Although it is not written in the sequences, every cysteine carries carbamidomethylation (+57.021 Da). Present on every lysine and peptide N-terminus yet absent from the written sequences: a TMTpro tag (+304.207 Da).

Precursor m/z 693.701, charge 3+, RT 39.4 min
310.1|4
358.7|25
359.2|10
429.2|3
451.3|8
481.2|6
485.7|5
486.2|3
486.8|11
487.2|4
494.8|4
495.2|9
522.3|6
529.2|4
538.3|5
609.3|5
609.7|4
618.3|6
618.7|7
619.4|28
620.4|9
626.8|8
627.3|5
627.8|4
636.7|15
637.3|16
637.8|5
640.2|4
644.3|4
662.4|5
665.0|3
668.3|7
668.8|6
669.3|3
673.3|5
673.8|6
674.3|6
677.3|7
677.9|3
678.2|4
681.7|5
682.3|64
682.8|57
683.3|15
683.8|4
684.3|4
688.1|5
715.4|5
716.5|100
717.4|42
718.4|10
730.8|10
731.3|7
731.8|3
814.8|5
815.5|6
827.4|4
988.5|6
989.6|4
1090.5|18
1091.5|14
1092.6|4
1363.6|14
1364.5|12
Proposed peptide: SDHGSSISCQPPAK
Confidence in the match: 0.99
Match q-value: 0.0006
Annotated peaks:
| m/z | ion |
|---|---|
| 716.5 | y4 |
| 682.3 | b10++ |
| 717.4 | y4 isotope |
| 619.4 | y3 |
| 358.7 | y4++ |
| 637.3 | y9-H2O++ |
| 1363.6 | b10 |
| 1364.5 | b10 isotope |
| 730.8 | b11++ |
| 495.2 | b7++ |
| 620.4 | y3 isotope |
| 451.3 | y1 |
| 988.5 | b7 |
| 522.3 | y2 |
| 618.3 | b9++ |
| 485.7 | b7-H2O++ |
| 814.8 | b13++ |
| 609.3 | b9-H2O++ |
| 538.3 | b8++ |
| 529.2 | b8-H2O++ |
| 989.6 | b7 isotope |
| 310.1 | y3++ |
| 644.3 | b3 |

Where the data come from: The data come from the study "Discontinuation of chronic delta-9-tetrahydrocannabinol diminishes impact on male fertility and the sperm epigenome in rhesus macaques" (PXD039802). Origin (species): Macaca mulatta. Experimental condition: run type: fraction series; material: seminal fluid; mixed conditions: pre-THC, moderate THC, heavy THC and post-discontinuation samples plus pooled reference. Proteins were subjected to digestion with trypsin. The mass spectrometer used for acquisition was Orbitrap Fusion. MS2 resolution: low (0.5 m/z tolerance).